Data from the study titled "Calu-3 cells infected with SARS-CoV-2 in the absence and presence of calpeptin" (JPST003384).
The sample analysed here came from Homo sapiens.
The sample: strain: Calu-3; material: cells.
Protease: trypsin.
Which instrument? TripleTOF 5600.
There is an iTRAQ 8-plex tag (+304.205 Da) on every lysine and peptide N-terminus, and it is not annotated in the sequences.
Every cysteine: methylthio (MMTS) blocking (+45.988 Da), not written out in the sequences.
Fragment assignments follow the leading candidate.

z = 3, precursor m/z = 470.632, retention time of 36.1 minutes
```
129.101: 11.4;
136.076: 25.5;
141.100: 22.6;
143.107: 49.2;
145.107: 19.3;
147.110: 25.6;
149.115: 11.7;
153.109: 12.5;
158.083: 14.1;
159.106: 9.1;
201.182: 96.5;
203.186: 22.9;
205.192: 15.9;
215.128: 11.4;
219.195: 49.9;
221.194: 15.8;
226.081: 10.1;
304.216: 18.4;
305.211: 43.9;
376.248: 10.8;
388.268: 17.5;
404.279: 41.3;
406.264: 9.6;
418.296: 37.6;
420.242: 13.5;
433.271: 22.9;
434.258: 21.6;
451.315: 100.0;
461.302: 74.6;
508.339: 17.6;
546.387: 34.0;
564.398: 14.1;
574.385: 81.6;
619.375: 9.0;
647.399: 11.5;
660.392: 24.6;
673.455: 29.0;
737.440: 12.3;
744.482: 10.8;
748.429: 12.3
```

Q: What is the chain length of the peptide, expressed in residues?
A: It has 8 residues.

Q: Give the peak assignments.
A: 305.211 is tag ion | 404.279 is b_1 | 451.315 is y_1 | 461.302 is b_2 | 546.387 is a_3 | 574.385 is b_3 | 673.455 is b_4 | 737.440 is y_4 | 744.482 is b_5

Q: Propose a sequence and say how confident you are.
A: VGLVASQK
Confidence: 0.90
Not ruled out: -

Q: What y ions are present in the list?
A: y1 and y4.

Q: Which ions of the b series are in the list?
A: b1, b2, b3, b4 and b5.

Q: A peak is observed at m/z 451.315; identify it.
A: Ion: y_1. m/z: 451.315. Corresponds to the last residue (K), charge 1+.

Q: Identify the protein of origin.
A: Lysosomal acid glucosylceramidase (GBA1, P04062), residues 473 to 480.